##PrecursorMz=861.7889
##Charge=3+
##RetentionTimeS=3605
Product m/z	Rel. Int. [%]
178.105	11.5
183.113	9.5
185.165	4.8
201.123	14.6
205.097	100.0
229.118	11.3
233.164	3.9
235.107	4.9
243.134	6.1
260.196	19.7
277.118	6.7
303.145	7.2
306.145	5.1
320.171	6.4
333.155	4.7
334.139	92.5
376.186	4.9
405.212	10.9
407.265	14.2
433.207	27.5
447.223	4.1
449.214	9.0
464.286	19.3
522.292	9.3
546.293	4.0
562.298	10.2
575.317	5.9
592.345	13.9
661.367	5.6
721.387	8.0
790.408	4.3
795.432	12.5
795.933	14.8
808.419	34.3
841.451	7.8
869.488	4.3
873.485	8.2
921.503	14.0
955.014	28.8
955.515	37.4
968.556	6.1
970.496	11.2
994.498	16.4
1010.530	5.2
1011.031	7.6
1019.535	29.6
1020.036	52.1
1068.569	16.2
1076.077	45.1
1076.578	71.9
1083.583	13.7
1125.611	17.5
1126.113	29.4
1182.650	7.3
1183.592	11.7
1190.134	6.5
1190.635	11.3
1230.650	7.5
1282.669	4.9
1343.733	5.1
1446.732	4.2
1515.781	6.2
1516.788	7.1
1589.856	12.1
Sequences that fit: {"GFEVIEYRPPLVDFLSEQGFLK": "99%"}
Theoretical neutral mass: 2582.3421 Da
Precursor mass error: +1.1 ppm
Matched intensity: 89%
Cleavages seen: 17 of 21
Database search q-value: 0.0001
Protein match: Proline dipeptidase (COPRO5265_0773, B5Y8M3)
Residues: 62-83
Residues the ladder does not order: G1-F2, P9-L11, L21-K22
What each peak is: 260.196 y2, 407.265 y3, 464.286 y4, 592.345 y5, 721.387 y6, 808.419 y7, 921.503 y8, 1068.569 y9, 1183.592 y10, 1282.669 y11, 1589.856 y14, 795.432 y14 2+, 873.485 y15 2+, 955.014 y16 2+, 1019.535 y17 2+, 1076.077 y18 2+, 1125.611 y19 2+, 1190.134 y20 2+, 205.097 b2, 334.139 b3, 433.207 b4, 546.293 b5, 994.498 b8, 1515.781 b13, 575.317 y5-NH3, 790.408 y7-H2O, 1010.530 y17-H2O 2+, 1011.031 y17-NH3 2+, 306.145 a3, 405.212 a4, 183.113 int. LS-H2O, 201.123 int. LS, 229.118 int. EV, 243.134 int. IE, 277.118 int. FE, 320.171 int. YR, 333.155 int. QGF, 376.186 int. FEV, 449.214 int. EYR, 522.292 int. PPLVD, 562.298 int. IEYR, 795.933 y14 2+ iso1, 955.515 y16 2+ iso1, 1020.036 y17 2+ iso1, 1076.578 y18 2+ iso1, 1126.113 y19 2+ iso1, 1190.635 y20 2+ iso1, 1516.788 b13 iso1

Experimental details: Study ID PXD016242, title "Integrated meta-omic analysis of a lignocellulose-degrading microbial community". The sample: organism: SEM1b microbial consortium (Ruminiclostridium thermocellum, Coprothermobacter proteolyticus, Methanothermobacter thermautotrophicus and others); material: cells from culture; medium: spruce cellulose medium; time: 13 h. The digestion used trypsin. The mass spectrometer used was Q Exactive, with HCD as the fragmentation method.